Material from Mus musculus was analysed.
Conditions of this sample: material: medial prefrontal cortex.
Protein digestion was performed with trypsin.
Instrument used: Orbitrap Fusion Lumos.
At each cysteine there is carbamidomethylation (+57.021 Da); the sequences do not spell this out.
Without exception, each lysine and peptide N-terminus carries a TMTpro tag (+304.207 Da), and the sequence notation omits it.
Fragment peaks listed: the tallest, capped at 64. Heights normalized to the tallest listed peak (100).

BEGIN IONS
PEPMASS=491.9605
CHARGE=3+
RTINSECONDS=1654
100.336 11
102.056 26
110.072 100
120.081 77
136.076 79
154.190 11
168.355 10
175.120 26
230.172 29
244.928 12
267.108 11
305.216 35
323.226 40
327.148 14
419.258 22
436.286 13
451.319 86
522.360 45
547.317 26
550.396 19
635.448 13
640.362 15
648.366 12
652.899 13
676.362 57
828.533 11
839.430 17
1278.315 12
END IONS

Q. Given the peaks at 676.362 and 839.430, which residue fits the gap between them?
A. gap=163.068; residue=tyrosine (Y); residue mass=163.063

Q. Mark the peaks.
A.
451.319,y1
522.360,y2
635.448,y3
419.258,b1
547.317,b2
676.362,b3
839.430,b4
648.366,a3
102.056,Imm-E
136.076,Imm-Y
305.216,whole tag

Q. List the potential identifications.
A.
1) NQEYIAK [99%]

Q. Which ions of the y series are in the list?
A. y1, y2 and y3.

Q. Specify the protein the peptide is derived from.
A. Inositol 1,4,5-trisphosphate-gated calcium channel ITPR1 (Itpr1, P11881), residues 570 to 576 (not unique: other genes encoding it, 1).